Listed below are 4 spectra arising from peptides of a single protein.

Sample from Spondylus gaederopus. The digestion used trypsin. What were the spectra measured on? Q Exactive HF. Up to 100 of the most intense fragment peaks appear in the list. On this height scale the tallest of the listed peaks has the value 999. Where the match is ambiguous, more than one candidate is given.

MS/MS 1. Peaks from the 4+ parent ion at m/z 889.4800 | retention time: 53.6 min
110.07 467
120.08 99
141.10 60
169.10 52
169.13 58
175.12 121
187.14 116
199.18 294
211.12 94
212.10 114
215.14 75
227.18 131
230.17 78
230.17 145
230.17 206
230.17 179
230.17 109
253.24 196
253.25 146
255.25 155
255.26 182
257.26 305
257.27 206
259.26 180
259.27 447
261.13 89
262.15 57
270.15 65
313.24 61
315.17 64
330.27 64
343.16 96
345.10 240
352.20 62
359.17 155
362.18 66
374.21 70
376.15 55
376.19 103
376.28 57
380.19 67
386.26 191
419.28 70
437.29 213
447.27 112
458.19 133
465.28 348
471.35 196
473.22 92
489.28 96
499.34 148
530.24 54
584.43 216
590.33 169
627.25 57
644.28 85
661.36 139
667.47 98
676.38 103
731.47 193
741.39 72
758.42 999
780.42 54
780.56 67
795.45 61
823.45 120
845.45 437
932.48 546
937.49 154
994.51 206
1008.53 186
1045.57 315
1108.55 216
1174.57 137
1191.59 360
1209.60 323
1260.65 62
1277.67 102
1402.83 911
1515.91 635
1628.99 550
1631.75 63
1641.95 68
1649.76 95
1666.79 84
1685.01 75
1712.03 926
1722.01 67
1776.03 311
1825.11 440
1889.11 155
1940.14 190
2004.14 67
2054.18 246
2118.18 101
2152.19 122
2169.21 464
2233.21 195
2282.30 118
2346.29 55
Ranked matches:
#1 IITHPNFNGNTLDNDIM[Oxidation]LIK[TMT6plex]LSSPATLNSR (prob. 0.99)
Assignments:
imm(H) 110.07
imm(F) 120.08
int(PA-28) 141.10
int(PA) 169.10
y1 175.12
int(IT-28) 187.14
a2 199.18
int(PN) 212.10
int(IT) 215.14
b2 227.18
intact tag 230.17
int(IM[Oxidation]) 261.13
y2 262.15
int(PAT) 270.15
int(LNS) 315.17
int(LDN) 343.16
int(DND) 345.10
int(ITH) 352.20
y3-17 359.17
int(IM[Oxidation]L) 374.21
int(DIM[Oxidation]) 376.15
y3 376.19
a4 437.29
b4-18 447.27
int(LDND) 458.19
b4 465.28
int(IK[TMT6plex]) 471.35
int(PNFN) 473.22
y4 489.28
int(PNFNG) 530.24
int(LIK[TMT6plex]) 584.43
y5 590.33
int(PNFNGN) 644.28
y6 661.36
b6 676.38
int(M[Oxidation]LIK[TMT6plex]) 731.47
y7-17 741.39
y7 758.42
a7 795.45
b7 823.45
y8 845.45
y9 932.48
b8 937.49
b9 994.51
y10 1045.57
b10 1108.55
b11-18 1191.59
b11 1209.60
y11 1402.83
y12 1515.91
y13 1628.99
b15-17 1649.76
b15 1666.79
y14-64 1712.03
y14 1776.03
y15-64 1825.11
y15 1889.11
y16-64 1940.14
y16 2004.14
y17-64 2054.18
y17 2118.18
y18-64 2169.21
y18 2233.21
y19-64 2282.30
y19 2346.29

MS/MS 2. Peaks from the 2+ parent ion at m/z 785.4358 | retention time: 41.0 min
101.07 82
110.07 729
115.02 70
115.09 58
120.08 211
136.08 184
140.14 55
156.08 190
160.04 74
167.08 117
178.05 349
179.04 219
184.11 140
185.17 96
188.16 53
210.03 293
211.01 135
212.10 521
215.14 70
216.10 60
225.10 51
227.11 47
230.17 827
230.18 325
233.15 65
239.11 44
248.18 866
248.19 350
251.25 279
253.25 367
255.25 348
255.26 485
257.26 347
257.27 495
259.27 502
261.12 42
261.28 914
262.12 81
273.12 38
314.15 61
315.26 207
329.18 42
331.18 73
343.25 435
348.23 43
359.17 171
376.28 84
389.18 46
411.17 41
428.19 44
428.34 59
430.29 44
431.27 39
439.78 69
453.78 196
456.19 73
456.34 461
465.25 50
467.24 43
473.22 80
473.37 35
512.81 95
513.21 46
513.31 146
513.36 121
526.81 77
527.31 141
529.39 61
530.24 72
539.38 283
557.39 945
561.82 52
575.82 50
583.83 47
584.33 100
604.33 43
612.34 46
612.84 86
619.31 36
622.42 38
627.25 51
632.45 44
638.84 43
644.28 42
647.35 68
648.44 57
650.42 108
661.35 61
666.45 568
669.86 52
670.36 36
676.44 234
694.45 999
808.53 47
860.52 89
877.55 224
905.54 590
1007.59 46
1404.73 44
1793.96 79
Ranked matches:
#1 [TMT6plex]-IITHPNFNGNTL (prob. 0.99)
Assignments:
imm(H) 110.07
imm(F) 120.08
y2-18 215.14
intact tag 230.17
y2 233.15
int(GNT) 273.12
a1 315.26
y3-18 329.18
b1 343.25
int(PNF) 359.17
a2 428.34
b2 456.34
int(PNFN) 473.22
b7^2 526.81
a3 529.39
int(PNFNG) 530.24
b3-18 539.38
b3 557.39
b8^2 583.83
b9^2 612.34
int(PNFNGN) 644.28
a4 666.45
b4-18 676.44
b4 694.45
a6 877.55
b6 905.54

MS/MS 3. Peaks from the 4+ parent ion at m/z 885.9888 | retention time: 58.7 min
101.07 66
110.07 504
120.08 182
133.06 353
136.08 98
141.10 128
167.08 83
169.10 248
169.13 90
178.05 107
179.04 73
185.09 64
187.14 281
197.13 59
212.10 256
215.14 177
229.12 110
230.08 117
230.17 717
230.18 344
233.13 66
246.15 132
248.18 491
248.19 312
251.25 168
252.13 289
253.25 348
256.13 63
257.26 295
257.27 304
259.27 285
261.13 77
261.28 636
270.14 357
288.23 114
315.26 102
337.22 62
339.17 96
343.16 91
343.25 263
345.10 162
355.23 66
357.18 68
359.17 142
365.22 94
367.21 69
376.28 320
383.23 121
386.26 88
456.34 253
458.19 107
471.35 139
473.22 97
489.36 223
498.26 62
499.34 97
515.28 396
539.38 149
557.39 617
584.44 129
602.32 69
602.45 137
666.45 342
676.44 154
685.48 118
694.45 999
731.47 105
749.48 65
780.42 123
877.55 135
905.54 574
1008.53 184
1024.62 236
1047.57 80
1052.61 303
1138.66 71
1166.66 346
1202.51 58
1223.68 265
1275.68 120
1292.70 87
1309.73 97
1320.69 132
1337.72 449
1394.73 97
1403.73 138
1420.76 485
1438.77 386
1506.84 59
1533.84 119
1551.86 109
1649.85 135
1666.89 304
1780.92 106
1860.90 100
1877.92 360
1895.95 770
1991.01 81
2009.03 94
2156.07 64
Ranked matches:
#1 [TMT6plex]-IITHPNFNGNTLDNDIM[Oxidation]LIK[TMT6plex]LSSPATLN (prob. 0.99)
Assignments:
imm(H) 110.07
imm(F) 120.08
y1 133.06
int(PA-28) 141.10
int(SP-18) 167.08
int(PA) 169.10
int(SP) 185.09
int(IT-28) 187.14
int(IT-18) 197.13
int(PN) 212.10
int(IT) 215.14
y2-17 229.12
int(DN) 230.08
intact tag 230.17
int(IM[Oxidation]-28) 233.13
y2 246.15
int(PAT-18) 252.13
int(SPA) 256.13
int(IM[Oxidation]) 261.13
int(PAT) 270.14
a1 315.26
int(LDN) 343.16
b1 343.25
int(DND) 345.10
int(SPAT) 357.18
int(PNF) 359.17
int(PATL) 383.23
b2 456.34
int(LDND) 458.19
int(IK[TMT6plex]) 471.35
int(PNFN) 473.22
y5-17 498.26
y5 515.28
b3-18 539.38
b3 557.39
int(LIK[TMT6plex]) 584.44
y6 602.32
a4 666.45
b4-18 676.44
b4 694.45
int(M[Oxidation]LIK[TMT6plex]) 731.47
a6 877.55
b6 905.54
a7 1024.62
b7 1052.61
a8 1138.66
b8 1166.66
b9 1223.68
a10 1309.73
b10-17 1320.69
b10 1337.72
b11-18 1420.76
b11 1438.77
b12-18 1533.84
b12 1551.86
b13-17 1649.85
b13 1666.89
b14 1780.92
b15-18 1877.92
b15 1895.95
b16-18 1991.01
b16 2009.03
b17 2156.07

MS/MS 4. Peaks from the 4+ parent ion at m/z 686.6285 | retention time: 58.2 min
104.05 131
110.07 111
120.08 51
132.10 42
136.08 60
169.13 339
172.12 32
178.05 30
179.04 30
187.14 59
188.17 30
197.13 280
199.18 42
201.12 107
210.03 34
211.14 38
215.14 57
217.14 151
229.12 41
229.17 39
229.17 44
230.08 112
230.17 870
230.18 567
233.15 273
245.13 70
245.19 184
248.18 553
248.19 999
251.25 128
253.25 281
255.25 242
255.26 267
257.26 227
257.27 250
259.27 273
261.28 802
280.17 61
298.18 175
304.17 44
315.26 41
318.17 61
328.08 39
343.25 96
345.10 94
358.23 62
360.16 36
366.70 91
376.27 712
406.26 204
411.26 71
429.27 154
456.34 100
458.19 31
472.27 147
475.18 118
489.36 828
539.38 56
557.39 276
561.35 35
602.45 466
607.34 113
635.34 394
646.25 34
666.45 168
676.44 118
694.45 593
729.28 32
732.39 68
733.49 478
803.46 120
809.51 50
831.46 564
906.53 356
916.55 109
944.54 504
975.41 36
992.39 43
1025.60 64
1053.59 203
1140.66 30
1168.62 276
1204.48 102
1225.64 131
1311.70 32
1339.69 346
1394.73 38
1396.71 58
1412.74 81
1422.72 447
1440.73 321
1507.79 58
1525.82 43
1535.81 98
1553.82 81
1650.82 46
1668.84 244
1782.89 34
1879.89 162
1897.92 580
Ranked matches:
#1 [TMT6plex]-IITHPN[Deamidated]FN[Deamidated]GNTLDNDIMLIK[TMT6plex] (prob. 0.98)
Assignments:
imm(M) 104.05
imm(H) 110.07
imm(F) 120.08
intact tag 230.17
y2^2 245.19
a1 315.26
b1 343.25
int(DND) 345.10
int(PN[Deamidated]F) 360.16
y1 376.27
b2 456.34
int(LDND) 458.19
int(PN[Deamidated]FN[Deamidated]) 475.18
y2 489.36
b3-18 539.38
b3 557.39
y3 602.45
int(PN[Deamidated]FN[Deamidated]GN) 646.25
a4 666.45
b4-18 676.44
b4 694.45
y4 733.49
b6 906.53
a7 1025.60
b7 1053.59
b8 1168.62
b9 1225.64
a10 1311.70
b10 1339.69
a11 1412.74
b11-18 1422.72
b11 1440.73
a12 1525.82
b12-18 1535.81
b12 1553.82
b13-18 1650.82
b13 1668.84
b14 1782.89
b15-18 1879.89
b15 1897.92

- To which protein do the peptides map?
  Trypsin (P00761, Sus scrofa).

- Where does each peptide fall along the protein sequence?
  IITHPNFNGNTL (78-89), IITHPNFNGNTLDNDIMLIK (78-97), IITHPNFNGNTLDNDIMLIKLSSPATLN (78-105), IITHPNFNGNTLDNDIMLIKLSSPATLNSR (78-107).

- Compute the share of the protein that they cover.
  They cover 30 of 231 residues (13%).